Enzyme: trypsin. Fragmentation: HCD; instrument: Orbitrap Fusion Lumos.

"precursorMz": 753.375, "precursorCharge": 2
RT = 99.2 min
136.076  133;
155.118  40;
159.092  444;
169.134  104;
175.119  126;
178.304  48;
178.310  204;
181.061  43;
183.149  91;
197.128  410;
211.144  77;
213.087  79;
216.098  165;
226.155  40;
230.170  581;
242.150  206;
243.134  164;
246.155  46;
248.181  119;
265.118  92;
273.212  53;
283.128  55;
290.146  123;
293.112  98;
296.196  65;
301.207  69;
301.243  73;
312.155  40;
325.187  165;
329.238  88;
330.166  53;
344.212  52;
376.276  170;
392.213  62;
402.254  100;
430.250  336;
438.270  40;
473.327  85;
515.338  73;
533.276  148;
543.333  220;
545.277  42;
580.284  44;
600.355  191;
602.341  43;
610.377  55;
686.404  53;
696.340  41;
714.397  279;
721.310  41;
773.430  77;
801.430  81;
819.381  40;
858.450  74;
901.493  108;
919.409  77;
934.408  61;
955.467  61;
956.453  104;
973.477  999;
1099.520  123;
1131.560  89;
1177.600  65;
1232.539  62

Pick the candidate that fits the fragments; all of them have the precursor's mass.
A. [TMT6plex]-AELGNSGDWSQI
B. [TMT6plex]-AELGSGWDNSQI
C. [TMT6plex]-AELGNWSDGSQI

Which one? A, [TMT6plex]-AELGNSGDWSQI. The b and y ions that match come to 9 for A, 4 for B and 5 for C.

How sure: secure, 99%
Fragment ions: 159.092 (imm(W)), 216.098 (internal SQ), 230.170 (tag ion), 242.150 (y2-H2O), 243.134 (y2-NH3), 273.212 (a1), 301.207 (b1), 330.166 (y3-NH3), 402.254 (a2), 430.250 (b2), 515.338 (a3), 533.276 (y4), 543.333 (b3), 600.355 (b4), 686.404 (a5), 714.397 (b5), 773.430 (a6), 801.430 (b6), 858.450 (b7), 955.467 (b8-H2O), 956.453 (b8-NH3), 973.477 (b8)